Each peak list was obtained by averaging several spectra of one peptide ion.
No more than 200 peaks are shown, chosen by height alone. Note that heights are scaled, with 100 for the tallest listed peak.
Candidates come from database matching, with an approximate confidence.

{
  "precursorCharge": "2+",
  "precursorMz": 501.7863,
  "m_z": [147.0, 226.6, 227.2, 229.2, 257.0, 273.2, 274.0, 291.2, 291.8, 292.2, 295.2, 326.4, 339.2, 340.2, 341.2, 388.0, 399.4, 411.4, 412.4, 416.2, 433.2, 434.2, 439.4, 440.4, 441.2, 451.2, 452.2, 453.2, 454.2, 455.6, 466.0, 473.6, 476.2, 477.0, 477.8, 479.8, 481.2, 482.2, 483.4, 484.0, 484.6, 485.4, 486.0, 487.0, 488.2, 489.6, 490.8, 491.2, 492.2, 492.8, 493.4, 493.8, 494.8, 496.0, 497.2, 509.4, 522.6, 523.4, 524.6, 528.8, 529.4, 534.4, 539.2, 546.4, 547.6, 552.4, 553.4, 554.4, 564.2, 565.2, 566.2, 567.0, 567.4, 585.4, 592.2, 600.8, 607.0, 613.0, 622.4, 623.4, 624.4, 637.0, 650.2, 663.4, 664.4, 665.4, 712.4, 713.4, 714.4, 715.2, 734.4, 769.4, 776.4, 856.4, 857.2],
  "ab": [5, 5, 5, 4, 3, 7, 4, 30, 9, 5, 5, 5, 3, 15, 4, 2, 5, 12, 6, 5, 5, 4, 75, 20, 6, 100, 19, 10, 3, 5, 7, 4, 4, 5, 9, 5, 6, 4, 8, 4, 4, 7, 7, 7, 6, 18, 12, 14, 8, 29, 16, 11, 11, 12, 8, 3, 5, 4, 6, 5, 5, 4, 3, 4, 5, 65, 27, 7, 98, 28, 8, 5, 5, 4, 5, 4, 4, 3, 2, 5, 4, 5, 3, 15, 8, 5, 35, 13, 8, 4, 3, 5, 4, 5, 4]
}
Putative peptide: ILLVLC[Carbamidomethyl]GSQ [almost certain]
Calculated monoisotopic mass: 1001.5580 Da
Explained intensity: 58%
Bonds covered: 7 of 8
Residues the ladder does not order: none
Annotation:
mz,ion
147.0,y(1)
227.2,b(2)
291.2,y(3)
340.2,b(3)
433.2,y(4)-H2O
439.4,b(4)
440.4,b(4) iso1
451.2,y(4)
452.2,y(4) iso1
492.8,precursor-H2O++
534.4,b(5)-H2O
552.4,b(5)
553.4,b(5) iso1
564.2,y(5)
565.2,y(5) iso1
663.4,y(6)
664.4,y(6) iso1
712.4,b(6)
713.4,b(6) iso1
769.4,b(7)
776.4,y(7)

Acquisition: Organism: Danio rerio. How were the ions fragmented? By CID. Low-resolution MS/MS; allow 0.5 m/z on fragment masses.